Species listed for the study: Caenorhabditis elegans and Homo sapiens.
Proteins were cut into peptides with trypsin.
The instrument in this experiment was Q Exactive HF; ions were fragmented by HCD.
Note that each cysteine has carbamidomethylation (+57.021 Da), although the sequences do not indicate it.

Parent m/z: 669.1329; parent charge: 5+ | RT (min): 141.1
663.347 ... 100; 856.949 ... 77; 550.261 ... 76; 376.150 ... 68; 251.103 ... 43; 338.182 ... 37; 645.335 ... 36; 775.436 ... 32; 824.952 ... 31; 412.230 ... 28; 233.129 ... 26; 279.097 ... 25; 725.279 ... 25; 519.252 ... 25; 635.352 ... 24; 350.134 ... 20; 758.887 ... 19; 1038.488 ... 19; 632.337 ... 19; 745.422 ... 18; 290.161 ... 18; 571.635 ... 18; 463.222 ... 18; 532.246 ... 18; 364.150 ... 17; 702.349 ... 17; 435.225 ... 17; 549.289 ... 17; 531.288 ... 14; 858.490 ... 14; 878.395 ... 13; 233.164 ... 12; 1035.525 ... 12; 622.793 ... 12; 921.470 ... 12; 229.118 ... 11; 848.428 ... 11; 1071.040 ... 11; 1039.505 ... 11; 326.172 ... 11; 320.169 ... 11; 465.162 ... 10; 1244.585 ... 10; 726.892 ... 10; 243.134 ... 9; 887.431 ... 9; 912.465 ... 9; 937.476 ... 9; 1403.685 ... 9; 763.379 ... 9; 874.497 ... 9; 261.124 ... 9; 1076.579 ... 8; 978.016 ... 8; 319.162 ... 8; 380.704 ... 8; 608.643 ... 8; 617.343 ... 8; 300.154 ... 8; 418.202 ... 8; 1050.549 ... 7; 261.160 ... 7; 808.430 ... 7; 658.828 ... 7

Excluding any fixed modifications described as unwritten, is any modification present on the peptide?
Yes, the peptide carries oxidation on M22.

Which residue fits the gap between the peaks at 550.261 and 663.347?
Observed difference: 113.086. Matching residue: leucine or isoleucine (L/I). Residue mass: 113.084.

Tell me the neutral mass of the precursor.
Taking the proton mass 1.00728 off the m/z and then multiplying by 5 gives 3340.628 Da.

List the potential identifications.
HSLPDLPYDYADLEPVISHEIM(ox)QLHHQK
Confidence in the match: very high

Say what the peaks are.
[(412.230, "y3"), (549.289, "y4"), (937.476, "y7"), (1050.549, "y8"), (658.828, "y10^2"), (1403.685, "y11"), (702.349, "y11^2"), (758.887, "y12^2"), (856.949, "y14^2"), (571.635, "y14^3"), (921.470, "y15^2"), (978.016, "y16^2"), (1035.525, "y17^2"), (1071.040, "y18^2"), (338.182, "b3"), (550.261, "b5"), (663.347, "b6"), (380.704, "b7^2"), (1038.488, "b9"), (726.892, "y12-CH4SO^2"), (824.952, "y14-CH4SO^2"), (848.428, "y14-NH3^2"), (912.465, "y15-H2O^2"), (320.169, "b3-H2O"), (532.246, "b5-H2O"), (645.335, "b6-H2O"), (635.352, "a6"), (229.118, "int(DL)"), (233.129, "int(PY-CO)"), (243.134, "int(LE)"), (251.103, "int(YD-CO)"), (261.124, "int(PY)"), (279.097, "int(YD)"), (300.154, "int(ADL)"), (326.172, "int(LPD)"), (350.134, "int(DYA)"), (376.150, "int(PYD)"), (465.162, "int(DYAD)"), (725.279, "int(PYDYAD)")]
Probable co-eluting peptide: FTDVVPVFLDGK, 2+, precursor 668.86. Ions: y3 319.162, b3 364.150, b4 463.222, y7 775.436